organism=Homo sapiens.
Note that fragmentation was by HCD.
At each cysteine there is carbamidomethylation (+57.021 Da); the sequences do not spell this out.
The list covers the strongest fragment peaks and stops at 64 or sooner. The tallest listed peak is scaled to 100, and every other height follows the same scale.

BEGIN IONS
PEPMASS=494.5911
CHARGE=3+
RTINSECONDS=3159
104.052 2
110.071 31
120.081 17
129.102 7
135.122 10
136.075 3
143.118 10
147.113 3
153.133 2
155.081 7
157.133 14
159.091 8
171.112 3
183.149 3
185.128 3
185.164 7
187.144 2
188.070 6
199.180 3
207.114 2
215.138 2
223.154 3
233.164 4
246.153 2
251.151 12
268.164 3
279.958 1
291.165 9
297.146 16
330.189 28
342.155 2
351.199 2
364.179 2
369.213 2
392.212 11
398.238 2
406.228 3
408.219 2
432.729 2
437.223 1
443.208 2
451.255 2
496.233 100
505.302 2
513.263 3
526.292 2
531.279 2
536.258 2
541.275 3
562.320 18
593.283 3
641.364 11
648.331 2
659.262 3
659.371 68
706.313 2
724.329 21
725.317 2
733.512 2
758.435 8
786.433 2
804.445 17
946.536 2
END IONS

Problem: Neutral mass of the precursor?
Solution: 1480.751 Da [(m/z − 1.00728) × 3].

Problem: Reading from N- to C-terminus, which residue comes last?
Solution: Lysine [K].

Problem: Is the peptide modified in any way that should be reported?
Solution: No, there is none to report.

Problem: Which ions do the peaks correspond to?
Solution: y(1) +K (147.113), y(3) +GS (291.165), y(4) +T (392.212), y(5) +L (505.302), y(6) +G (562.320), y(7) +P (659.371), y(7)^2 (330.189), y(8) +V (758.435), b(2) +HL (251.151), b(4) +MN (496.233), b(5) +P (593.283), b(5)^2 (297.146), b(6) +M (724.329), y(1)-H2O (129.102), y(7)-H2O (641.364), b(3)-H2O (364.179), b(6)-H2O (706.313), a(2) (223.154), internal-GL-CO (143.118), internal-PG (155.081), internal-GL (171.112), internal-LT-CO (187.144), internal-LT (215.138), internal-PGL (268.164), internal-PGLT (369.213), internal-PGLTGS (513.263), immonium M (104.052), immonium H (110.071)

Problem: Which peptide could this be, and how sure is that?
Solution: HLMNPMVPGLTGSK
Posterior probability: 0.99
Lower-ranked matches: -